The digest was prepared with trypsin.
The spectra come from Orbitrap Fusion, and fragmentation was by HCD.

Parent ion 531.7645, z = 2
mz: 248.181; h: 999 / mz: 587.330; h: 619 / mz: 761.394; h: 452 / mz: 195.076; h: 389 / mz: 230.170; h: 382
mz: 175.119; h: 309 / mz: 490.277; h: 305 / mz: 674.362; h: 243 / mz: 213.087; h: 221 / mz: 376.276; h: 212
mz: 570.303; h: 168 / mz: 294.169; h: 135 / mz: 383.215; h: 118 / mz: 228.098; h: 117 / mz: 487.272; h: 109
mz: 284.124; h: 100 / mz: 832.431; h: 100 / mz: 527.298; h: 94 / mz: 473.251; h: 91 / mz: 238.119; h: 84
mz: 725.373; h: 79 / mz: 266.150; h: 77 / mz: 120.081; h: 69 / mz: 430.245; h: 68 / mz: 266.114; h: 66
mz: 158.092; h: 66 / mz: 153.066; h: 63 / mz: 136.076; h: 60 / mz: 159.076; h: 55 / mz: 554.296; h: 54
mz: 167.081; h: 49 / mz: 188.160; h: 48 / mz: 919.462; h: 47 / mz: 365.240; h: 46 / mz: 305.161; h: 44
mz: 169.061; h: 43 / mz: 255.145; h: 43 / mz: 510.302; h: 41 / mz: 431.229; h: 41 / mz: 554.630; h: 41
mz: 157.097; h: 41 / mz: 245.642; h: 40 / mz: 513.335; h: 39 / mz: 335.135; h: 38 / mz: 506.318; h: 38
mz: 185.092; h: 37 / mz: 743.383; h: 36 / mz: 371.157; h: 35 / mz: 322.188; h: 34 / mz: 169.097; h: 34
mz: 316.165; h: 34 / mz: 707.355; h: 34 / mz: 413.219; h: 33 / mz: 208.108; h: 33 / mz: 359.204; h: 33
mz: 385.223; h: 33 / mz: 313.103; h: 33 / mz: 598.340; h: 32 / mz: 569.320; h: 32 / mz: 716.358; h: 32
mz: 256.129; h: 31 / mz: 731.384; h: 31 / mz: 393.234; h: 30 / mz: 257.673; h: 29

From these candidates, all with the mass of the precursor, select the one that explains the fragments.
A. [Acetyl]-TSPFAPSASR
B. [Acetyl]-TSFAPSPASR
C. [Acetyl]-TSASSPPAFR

The answer is [Acetyl]-TSASSPPAFR, option C.

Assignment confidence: 99%
Fragment assignments:
ion	m/z
y5	587.330
y7	761.394
y1	175.119
y4	490.277
y6	674.362
b2-H2O	213.087
y5-NH3	570.303
y5^2	294.169
b3-H2O	284.124
y8	832.431
y4-NH3	473.251
int. PPA	266.150
immonium F	120.081
y1-NH3	158.092
int. SA	159.076
int. SP-H2O	167.081
y9	919.462
y2-NH3	305.161
int. SP-CO	157.097
int. SP	185.092
y7-H2O	743.383
b4-H2O	371.157
y2	322.188
int. PA	169.097
int. PAF	316.165
int. PPAF	413.219